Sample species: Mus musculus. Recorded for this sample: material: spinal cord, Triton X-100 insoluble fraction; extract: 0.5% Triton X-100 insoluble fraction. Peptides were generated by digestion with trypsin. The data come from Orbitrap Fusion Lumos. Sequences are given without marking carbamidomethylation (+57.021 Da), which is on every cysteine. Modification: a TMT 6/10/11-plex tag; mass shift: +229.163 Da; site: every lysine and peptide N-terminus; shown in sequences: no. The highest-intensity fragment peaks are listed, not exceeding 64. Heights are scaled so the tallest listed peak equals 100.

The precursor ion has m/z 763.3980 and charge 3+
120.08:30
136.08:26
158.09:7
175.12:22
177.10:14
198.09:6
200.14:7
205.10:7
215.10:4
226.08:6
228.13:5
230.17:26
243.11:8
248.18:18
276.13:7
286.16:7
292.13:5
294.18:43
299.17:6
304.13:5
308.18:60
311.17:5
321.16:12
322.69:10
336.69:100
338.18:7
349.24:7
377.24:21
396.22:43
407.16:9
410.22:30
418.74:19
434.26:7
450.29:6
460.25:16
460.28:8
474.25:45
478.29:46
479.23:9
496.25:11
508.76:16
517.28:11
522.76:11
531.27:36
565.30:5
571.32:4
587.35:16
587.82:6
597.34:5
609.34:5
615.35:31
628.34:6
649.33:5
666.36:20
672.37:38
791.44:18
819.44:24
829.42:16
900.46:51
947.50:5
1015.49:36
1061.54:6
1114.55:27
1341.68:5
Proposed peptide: FTHGFQNIVDAYGIGTYR - high, 99%
PTMs: only the fixed ones
Molecular formula: C103[13C]4H155N26[15N]O29
Mass error: +5.8 ppm
Share of listed intensity explained: 81%
Bonds covered: 16 of 17
Source protein: V-type proton ATPase 116 kDa subunit a 1 (Atp6v0a1, Q9Z1G4)
Residues: 377-394
Order not shown by the fragments: G15-T16
Ions assigned: 175.12 y1; 338.18 y2; 496.25 y4; 609.34 y5; 666.36 y6; 829.42 y7; 900.46 y8; 1015.49 y9; 1114.55 y10; 1341.68 y12; 377.24 b1; 478.29 b2; 615.35 b3; 308.18 b3^2+; 672.37 b4; 336.69 b4^2+; 819.44 b5; 410.22 b5^2+; 947.50 b6; 474.25 b6^2+; 1061.54 b7; 531.27 b7^2+; 587.82 b8^2+; 158.09 y1-NH3; 321.16 y2-NH3; 479.23 y4-NH3; 649.33 y6-NH3; 460.28 b2-H2O; 597.34 b3-H2O; 299.17 b3-H2O^2+; 522.76 b7-NH3^2+; 628.34 b9-H2O^2+; 349.24 a1; 450.29 a2; 587.35 a3; 791.44 a5; 177.10 internal GF-CO; 200.14 internal NI-CO; 205.10 internal GF; 215.10 internal VD; 228.13 internal NI; 243.11 internal QN; 276.13 internal FQ; 292.13 internal AYG; 407.16 internal DAYG; 120.08 imm. F; 136.08 imm. Y; 230.17 tag ion